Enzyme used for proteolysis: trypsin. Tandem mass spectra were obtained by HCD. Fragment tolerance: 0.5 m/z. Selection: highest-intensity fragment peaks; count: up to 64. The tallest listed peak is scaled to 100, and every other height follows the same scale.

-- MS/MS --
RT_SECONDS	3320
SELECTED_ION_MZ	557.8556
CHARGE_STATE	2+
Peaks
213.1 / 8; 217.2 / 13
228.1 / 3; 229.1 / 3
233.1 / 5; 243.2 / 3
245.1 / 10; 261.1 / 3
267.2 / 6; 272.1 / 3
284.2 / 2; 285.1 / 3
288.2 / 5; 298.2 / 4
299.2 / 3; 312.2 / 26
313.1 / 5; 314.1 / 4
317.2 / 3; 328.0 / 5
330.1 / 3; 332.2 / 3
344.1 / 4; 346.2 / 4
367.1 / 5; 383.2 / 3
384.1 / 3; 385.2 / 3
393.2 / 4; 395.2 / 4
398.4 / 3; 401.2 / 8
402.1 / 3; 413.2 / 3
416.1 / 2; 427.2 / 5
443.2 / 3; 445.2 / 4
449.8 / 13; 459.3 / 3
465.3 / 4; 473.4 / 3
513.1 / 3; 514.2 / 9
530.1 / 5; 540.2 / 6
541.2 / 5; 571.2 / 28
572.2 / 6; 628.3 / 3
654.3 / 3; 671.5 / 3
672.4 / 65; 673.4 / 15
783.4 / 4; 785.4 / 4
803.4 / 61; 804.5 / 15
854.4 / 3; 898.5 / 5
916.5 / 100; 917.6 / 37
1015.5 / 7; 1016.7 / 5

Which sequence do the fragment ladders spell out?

The precursor at m/z 557.8556, charge 2+, has a neutral mass of 1113.697 Da.

y ions, from the C-terminus, starting at water plus a proton (19.018):
y2 288.2: +269.2 = a gap (could be L/I + R, in either order)
y3 401.2: +113.0 = L/I
y4 514.2: +113.0 = L/I
y5 571.2: +57.0 = G
y6 672.4: +101.2 = T
y7 803.4: +131.0 = M
y8 916.5: +113.1 = L/I
y9 1015.5: +99.0 = V
Taking the last y ion from MH+ leaves 99.2 = V

The b ions, taken from the N-terminus, build up from a proton (1.007):
b 312.2: +311.2 = an unread stretch
b 443.2: +131.0 = M

Putting the steps together: VVLMTGLL{269.2}. This is not a full sequence. Each L may be isoleucine.

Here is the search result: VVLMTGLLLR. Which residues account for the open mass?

269.2 = LR (calculated 269.185)
The peptide's calculated mass is 1113.694 Da.

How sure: 0.99
Fragment assignments: y2 (288.2), y3 (401.2), y4 (514.2), y5 (571.2), y6 (672.4), y7 (803.4), y8 (916.5), y9 (1015.5), b3 (312.2), b4 (443.2), y3-H2O (383.2), y6-H2O (654.3), y7-H2O (785.4), y8-H2O (898.5), y8-H2O++ (449.8), a3 (284.2), y5 M+1 (572.2), y6 M+1 (673.4), y7 M+1 (804.5), y8 M+1 (917.6), y9 M+1 (1016.7)